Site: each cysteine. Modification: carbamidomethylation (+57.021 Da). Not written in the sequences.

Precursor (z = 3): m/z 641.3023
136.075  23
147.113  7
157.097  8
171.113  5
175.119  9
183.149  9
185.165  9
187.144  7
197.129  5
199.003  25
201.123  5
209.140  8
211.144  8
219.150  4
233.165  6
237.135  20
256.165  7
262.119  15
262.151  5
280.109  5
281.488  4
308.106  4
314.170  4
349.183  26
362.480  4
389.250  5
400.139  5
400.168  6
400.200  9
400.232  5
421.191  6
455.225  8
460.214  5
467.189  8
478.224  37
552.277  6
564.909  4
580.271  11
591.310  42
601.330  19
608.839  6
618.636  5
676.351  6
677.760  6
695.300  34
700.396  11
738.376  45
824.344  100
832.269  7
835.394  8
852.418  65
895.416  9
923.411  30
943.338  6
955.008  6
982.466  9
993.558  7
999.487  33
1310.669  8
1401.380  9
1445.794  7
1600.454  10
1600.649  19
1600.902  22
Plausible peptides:
1) HVDDLDEVFNFLESSR (firm, 99%)
Modified residues: none
Species: Schistosoma mansoni
Order not shown by the fragments: H1-V2
Peak labels: {"b(7)": 824.344, "y(7)": 852.418, "y(6)": 738.376, "y(5)": 591.310, "y(4)": 478.224, "b(6)": 695.300, "y(8)": 999.487, "b(8)": 923.411, "y(3)": 349.183, "b(2)": 237.135, "internal-FN": 262.119, "b(5)": 580.271, "y(8)-NH3": 982.466, "a(8)": 895.416, "y(1)": 175.119, "a(2)": 209.140, "b(4)": 467.189, "y(7)-NH3": 835.394, "a(5)": 552.277, "y(2)": 262.151, "y(4)-H2O": 460.214}

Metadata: Organism(s): Schistosoma mansoni. Conditions of this sample: material: esophageal fragment; time: adult, 45 days after mouse infection. The digesting enzyme was trypsin.